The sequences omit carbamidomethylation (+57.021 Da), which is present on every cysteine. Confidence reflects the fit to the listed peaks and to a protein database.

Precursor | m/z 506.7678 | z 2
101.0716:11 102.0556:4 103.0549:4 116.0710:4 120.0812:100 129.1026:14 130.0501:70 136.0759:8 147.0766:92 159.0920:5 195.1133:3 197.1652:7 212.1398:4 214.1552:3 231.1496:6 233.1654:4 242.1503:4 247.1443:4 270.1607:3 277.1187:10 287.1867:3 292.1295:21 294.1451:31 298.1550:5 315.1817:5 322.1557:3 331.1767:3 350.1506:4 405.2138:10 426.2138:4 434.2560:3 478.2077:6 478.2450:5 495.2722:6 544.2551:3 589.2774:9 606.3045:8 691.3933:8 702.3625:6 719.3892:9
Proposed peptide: KWYQIFQ, 99%
Theoretical neutral mass: 1011.5178 Da; Mass error: +3.2 ppm; Intensity explained: 85%; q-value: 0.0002; Neutral mass: 1011.521 Da
Matched peaks: immonium Q 101.0716 | immonium F 120.0812 | y1-NH3+ 130.0501 | immonium Y 136.0759 | y1+ 147.0766 | immonium W 159.0920 | int(QI-CO) 214.1552 | int(QI) 242.1503 | y2-NH3+ 277.1187 | a2+ 287.1867 | int(YQ) 292.1295 | y2+ 294.1451 | b2-NH3+ 298.1550 | b2+ 315.1817 | int(WY-CO) 322.1557 | int(WY) 350.1506 | int(YQI) 405.2138 | int(WYQ) 478.2077 | b3+ 478.2450 | b4-NH3+ 589.2774 | b4+ 606.3045 | a5+ 691.3933 | b5-NH3+ 702.3625 | b5+ 719.3892

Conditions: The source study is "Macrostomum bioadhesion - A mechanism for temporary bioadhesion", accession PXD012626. Sample species: Macrostomum lignano. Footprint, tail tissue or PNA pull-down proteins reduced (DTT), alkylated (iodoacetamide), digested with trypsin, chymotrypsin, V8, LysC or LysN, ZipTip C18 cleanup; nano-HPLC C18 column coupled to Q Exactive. Recorded for this sample: strain: DV1; material: tail tissue; extract: deglycosylated. The proteins underwent Lys-N digestion. How were the spectra acquired? On Q Exactive, using HCD.